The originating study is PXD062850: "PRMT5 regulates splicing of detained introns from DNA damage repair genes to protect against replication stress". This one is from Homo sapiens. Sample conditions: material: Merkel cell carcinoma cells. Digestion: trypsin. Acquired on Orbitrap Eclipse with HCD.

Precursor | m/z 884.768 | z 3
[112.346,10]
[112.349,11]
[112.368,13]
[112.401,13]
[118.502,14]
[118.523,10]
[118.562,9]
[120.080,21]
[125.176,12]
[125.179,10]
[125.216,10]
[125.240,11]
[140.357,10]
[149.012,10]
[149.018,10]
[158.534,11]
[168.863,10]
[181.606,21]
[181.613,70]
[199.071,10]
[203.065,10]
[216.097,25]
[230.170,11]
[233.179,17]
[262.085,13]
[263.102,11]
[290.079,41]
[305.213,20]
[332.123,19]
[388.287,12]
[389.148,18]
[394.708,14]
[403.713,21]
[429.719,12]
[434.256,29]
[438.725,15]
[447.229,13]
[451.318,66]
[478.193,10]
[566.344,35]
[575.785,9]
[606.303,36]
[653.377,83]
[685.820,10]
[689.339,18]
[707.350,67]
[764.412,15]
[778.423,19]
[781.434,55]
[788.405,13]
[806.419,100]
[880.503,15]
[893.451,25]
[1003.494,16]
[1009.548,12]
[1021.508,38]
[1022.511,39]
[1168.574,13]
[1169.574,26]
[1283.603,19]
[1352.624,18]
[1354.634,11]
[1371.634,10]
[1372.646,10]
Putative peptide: [TMTpro]-EGDTVSQFDSIC[Carbamidomethyl]EVQSDK[TMTpro], confident
Formula: C99[13C]14H180N24[15N]4O42S; Calculated mass: 2651.2882 Da; Explained intensity: 67%; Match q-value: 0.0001; Order not fixed by the main ion series: G2-D3, S10-I11
Fragment assignments: 451.32 = y1; 566.34 = y2; 653.38 = y3; 781.43 = y4; 880.50 = y5; 1009.55 = y6; 1169.57 = y7; 434.26 = b1; 606.30 = b3; 707.35 = b4; 806.42 = b5; 893.45 = b6; 1021.51 = b7; 1168.57 = b8; 1283.60 = b9; 764.41 = y4-NH3; 689.34 = b4-H2O; 788.41 = b5-H2O; 1003.49 = b7-H2O; 1352.62 = b10-H2O; 778.42 = a5; 203.07 = int DS; 216.10 = int SQ; 262.09 = int C[Carbamidomethyl]E-CO; 263.10 = int FD; 290.08 = int C[Carbamidomethyl]E; 389.15 = int C[Carbamidomethyl]EV; 478.19 = int SQFD; 120.08 = imm. F; 305.21 = intact tag; 1022.51 = b7 isotope